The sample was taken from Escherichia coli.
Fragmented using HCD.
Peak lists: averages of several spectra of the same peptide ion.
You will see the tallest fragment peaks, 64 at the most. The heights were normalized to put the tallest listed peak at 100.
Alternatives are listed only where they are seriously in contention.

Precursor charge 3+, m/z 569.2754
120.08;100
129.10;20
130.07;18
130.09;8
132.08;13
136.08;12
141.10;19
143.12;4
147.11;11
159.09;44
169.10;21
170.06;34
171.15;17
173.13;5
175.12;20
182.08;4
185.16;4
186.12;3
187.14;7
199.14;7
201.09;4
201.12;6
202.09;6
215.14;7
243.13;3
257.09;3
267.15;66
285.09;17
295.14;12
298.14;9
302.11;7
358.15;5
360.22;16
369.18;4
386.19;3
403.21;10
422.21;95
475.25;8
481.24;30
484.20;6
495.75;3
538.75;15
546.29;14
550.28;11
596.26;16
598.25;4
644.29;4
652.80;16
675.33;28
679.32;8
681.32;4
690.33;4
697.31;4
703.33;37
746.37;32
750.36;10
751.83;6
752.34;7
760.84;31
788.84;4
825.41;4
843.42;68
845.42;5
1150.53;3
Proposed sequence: VVYGHAGNSAAEFPMR
Certainty: 99%
Elemental formula: C75H112N22O22S | Bond coverage: 8 of 15 | Protein match: Pyridoxal kinase PdxY (pdxY, P77150) | Residues: 12-27 | Residues whose order the peaks leave open: Y3-G4, A6-A10, P14-M15
Fragment matches: imm(F) (120.08) | imm(Y) (136.08) | a2 (171.15) | y1 (175.12) | b2 (199.14) | y3-NH3 (386.19) | y3 (403.21) | y4 (550.28) | y12^2 (644.29) | y5 (679.32) | y6 (750.36) | y11 (1150.53)